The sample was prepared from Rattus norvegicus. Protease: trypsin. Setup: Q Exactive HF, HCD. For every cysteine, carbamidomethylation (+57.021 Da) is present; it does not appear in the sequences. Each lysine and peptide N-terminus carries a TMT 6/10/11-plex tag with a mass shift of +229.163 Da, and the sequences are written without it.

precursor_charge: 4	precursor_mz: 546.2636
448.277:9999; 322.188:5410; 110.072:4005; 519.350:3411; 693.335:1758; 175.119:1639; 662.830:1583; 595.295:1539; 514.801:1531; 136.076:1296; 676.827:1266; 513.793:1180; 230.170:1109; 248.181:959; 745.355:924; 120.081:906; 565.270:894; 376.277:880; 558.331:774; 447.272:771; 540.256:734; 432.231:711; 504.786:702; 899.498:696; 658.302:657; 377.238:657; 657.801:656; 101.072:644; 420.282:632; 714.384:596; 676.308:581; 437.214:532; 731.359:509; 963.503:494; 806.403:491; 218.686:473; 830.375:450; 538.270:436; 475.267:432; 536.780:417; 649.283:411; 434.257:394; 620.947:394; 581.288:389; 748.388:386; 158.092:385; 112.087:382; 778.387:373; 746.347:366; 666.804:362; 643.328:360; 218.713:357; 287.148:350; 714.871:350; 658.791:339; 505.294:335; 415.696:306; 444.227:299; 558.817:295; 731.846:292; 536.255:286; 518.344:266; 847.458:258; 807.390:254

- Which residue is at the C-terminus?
  R = arginine.

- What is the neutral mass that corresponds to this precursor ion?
  2181.025 Da = 4 × (m/z − 1.00728).

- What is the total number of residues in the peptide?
  15 residues in total.

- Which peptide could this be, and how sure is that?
  #1 SDDFRPQNYHQQDFR: secure, 99%

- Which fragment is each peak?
  101.07 immonium Q | 110.07 immonium H | 112.09 immonium R-NH3 | 120.08 immonium F | 136.08 immonium Y | 158.09 y1-NH3 | 175.12 y1 | 230.17 cleaved tag | 322.19 y2 | 415.70 y6^2+ | 432.23 b2 | 437.21 y3 | 538.27 b7^2+ | 565.27 y4 | 595.30 b8^2+ | 620.95 b13^3+ | 657.80 y10-H2O^2+ | 658.30 y10-NH3^2+ | 666.80 y10^2+ | 676.31 b4-H2O | 676.83 b9^2+ | 693.34 y5 | 745.36 b10^2+ | 830.38 y6

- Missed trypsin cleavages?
  It has none.